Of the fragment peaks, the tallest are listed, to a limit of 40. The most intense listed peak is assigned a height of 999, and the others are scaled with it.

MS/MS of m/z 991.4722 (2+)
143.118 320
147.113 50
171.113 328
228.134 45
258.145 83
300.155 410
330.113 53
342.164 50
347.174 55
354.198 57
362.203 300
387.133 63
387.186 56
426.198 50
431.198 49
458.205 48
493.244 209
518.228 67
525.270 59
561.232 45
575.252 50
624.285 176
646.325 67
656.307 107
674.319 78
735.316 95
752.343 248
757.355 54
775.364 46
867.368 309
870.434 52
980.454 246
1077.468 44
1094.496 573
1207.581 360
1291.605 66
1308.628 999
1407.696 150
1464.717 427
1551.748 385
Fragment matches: a2 (143.118) | y1 (147.113) | b2 (171.113) | int LN (228.134) | y2-NH3 (258.145) | b3 (300.155) | y3 (362.203) | b4 (431.198) | y4 (493.244) | b5 (518.228) | b6 (575.252) | y5 (624.285) | a7 (646.325) | b7-H2O (656.307) | b7 (674.319) | y6-NH3 (735.316) | y6 (752.343) | b8-H2O (757.355) | b8 (775.364) | y7 (867.368) | b9-H2O (870.434) | y8 (980.454) | y9-NH3 (1077.468) | y9 (1094.496) | y10 (1207.581) | y11-NH3 (1291.605) | y11 (1308.628) | y12 (1407.696) | y13 (1464.717) | y14 (1551.748)
Proposed sequence: GIEMSGVTLNLDQMMSQK, 0.99
Mass error: -1.0 ppm
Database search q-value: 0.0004
Protein: Dihydrolipoyl dehydrogenase (NEMVEDRAFT_v1g177276, A7RFT6)
Residues: 112-129
Taxon: Nematostella vectensis
Observed mass: 1980.930 Da

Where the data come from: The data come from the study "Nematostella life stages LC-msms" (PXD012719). Organism(s): Nematostella vectensis. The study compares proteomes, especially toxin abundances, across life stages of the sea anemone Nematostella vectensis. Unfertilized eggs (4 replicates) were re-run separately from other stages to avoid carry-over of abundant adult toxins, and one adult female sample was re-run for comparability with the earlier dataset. The peptides come from proteins digested with trypsin. Spectra from Q Exactive. Note that fragments of known charge are reported as if singly charged.